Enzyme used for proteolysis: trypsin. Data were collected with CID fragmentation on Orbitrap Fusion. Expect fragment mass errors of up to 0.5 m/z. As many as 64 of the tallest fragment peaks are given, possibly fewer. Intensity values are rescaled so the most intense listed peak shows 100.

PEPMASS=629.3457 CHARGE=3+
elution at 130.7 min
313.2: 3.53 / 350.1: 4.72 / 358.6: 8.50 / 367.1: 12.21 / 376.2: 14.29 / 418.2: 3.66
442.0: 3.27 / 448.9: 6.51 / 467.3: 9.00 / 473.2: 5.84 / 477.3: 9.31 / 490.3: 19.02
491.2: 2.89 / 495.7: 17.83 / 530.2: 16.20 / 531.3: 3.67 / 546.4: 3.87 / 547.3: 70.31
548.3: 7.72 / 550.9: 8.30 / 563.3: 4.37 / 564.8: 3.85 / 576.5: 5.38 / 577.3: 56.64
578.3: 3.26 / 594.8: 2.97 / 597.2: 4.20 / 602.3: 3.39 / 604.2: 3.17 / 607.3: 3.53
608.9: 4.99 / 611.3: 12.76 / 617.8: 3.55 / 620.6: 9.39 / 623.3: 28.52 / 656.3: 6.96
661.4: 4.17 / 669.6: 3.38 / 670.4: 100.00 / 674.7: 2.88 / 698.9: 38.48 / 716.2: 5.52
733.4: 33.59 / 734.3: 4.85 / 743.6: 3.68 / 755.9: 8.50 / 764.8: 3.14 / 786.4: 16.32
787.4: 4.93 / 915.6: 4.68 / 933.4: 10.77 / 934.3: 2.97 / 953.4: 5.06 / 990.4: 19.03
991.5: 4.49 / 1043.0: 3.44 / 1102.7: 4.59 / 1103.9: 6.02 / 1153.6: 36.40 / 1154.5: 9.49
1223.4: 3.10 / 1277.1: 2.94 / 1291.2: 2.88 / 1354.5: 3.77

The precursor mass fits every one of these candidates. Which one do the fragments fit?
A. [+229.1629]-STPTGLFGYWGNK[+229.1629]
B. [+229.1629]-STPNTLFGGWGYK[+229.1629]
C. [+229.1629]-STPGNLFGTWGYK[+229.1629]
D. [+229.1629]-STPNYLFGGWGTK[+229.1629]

[+229.1629]-STPTGLFGYWGNK[+229.1629], option A.

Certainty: firm
Peaks accounted for: 376.2 [y1+]; 490.3 [y2+]; 547.3 [y3+]; 733.4 [y4+]; 367.1 [y4++]; 953.4 [y6+]; 477.3 [y6++]; 550.9 [y7++]; 607.3 [y8++]; 418.2 [b2+]; 786.4 [b6+]; 933.4 [b7+]; 467.3 [b7++]; 990.4 [b8+]; 495.7 [b8++]; 1153.6 [b9+]; 577.3 [b9++]; 670.4 [b10++]; 698.9 [b11++]; 755.9 [b12++]; 473.2 [y2-NH3+]; 530.2 [y3-NH3+]; 661.4 [b10-H2O++]; 623.3 [parent-H2O+++]; 491.2 [y2+ M+1]; 531.3 [y3-NH3+ M+1]; 548.3 [y3+ M+1]; 734.3 [y4+ M+1]; 787.4 [b6+ M+1]; 934.3 [b7+ M+1]; 991.5 [b8+ M+1]; 1154.5 [b9+ M+1]